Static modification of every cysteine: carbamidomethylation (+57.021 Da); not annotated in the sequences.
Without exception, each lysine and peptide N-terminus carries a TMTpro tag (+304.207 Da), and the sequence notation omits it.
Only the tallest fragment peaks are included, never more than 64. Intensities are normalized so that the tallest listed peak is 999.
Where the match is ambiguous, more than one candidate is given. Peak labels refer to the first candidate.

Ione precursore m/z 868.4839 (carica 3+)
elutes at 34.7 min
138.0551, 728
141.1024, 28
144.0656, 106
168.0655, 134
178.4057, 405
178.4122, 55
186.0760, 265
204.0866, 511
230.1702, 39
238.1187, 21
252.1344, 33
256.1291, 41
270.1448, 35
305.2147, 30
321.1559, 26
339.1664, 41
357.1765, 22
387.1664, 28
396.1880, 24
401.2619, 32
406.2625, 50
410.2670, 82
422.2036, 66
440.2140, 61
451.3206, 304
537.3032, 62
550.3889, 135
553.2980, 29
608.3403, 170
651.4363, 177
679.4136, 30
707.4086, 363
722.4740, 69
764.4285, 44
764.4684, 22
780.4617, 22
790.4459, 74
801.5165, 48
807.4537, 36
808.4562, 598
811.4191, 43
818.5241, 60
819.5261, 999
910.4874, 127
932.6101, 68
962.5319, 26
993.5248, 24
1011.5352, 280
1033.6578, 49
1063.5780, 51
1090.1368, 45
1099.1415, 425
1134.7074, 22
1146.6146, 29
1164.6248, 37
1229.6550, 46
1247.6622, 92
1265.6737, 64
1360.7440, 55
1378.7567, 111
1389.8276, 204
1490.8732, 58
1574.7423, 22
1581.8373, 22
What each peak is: {"y(1)": 451.3206, "y(2)": 550.3889, "y(3)": 651.4363, "y(4)": 722.4740, "y(5)": 819.5261, "y(5)^2": 410.2670, "y(6)": 932.6101, "y(7)": 1033.6578, "y(8)": 1134.7074, "y(11)": 1389.8276, "y(12)": 1490.8732, "b(1)": 406.2625, "b(2)": 537.3032, "b(3)": 608.3403, "b(4)": 707.4086, "b(5)": 808.4562, "b(7)": 962.5319, "b(8)": 1063.5780, "b(9)": 1164.6248, "b(10)": 1265.6737, "b(11)": 1378.7567, "y(5)-18": 801.5165, "y(5)-18^2": 401.2619, "b(5)-18": 790.4459, "b(9)-18": 1146.6146, "b(10)-18": 1247.6622, "b(11)-18": 1360.7440, "a(4)": 679.4136, "a(5)": 780.4617, "HexNAc fragment": 138.0551, "HexNAc fragment": 144.0656, "HexNAc-2H2O": 168.0655, "HexNAc-H2O": 186.0760, "HexNAc": 204.0866, "Y0^2": 1099.1415, "internal TPG-18": 238.1187, "internal PAT-18": 252.1344, "internal TPG": 256.1291, "internal PAT": 270.1448, "internal TPGT": 357.1765, "cleaved tag": 305.2147}
Peptide matches:
  TMAVTPGTTTLPATVK + O-linked sugar of composition HexNAc2 (+406.159 Da) (site open) (90%)

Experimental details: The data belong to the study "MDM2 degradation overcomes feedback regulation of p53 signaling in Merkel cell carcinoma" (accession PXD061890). This sample is of Homo sapiens origin. Enzyme: trypsin. Spectra were recorded on Orbitrap Fusion Lumos using HCD fragmentation.